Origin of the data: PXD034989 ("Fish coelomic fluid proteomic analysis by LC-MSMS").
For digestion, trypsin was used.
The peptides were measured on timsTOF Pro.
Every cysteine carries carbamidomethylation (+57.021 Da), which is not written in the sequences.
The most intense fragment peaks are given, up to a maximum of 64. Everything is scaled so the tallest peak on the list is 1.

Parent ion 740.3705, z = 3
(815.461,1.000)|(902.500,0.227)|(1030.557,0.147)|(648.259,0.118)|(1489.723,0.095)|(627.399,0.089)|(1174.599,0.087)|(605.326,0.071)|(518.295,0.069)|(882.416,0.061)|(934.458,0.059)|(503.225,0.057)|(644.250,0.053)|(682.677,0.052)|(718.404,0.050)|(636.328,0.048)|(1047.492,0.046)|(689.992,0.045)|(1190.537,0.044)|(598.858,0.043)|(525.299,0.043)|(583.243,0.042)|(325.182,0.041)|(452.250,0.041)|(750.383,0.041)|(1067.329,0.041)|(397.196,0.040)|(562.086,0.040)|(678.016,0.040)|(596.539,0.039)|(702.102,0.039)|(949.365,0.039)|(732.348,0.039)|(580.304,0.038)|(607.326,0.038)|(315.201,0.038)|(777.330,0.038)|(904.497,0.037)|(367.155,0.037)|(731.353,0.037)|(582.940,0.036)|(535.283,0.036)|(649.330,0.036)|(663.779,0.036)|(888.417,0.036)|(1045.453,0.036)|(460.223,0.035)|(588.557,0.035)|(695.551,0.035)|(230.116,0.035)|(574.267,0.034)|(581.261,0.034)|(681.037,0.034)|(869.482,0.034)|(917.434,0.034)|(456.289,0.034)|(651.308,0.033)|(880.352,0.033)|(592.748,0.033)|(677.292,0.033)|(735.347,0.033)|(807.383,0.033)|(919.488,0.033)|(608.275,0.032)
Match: VGSVICEATQGSQSPLSETLR
How sure: highly likely
Other contenders: none found
Molecular formula: C91H155N27O35S; Monoisotopic mass: 2218.0900 Da; Error: -0.1 ppm; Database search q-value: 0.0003; Neutral mass: 2218.090 Da
Interpreted peaks: {"518.295": "y4", "605.326": "y5 +S", "718.404": "y6 +L", "815.461": "y7 +P", "902.500": "y8 +S", "1030.557": "y9 +Q", "1174.599": "y11 +GS", "882.416": "y16^2", "456.289": "b5", "917.434": "b9", "325.182": "b4-18", "460.223": "SVIC internal"}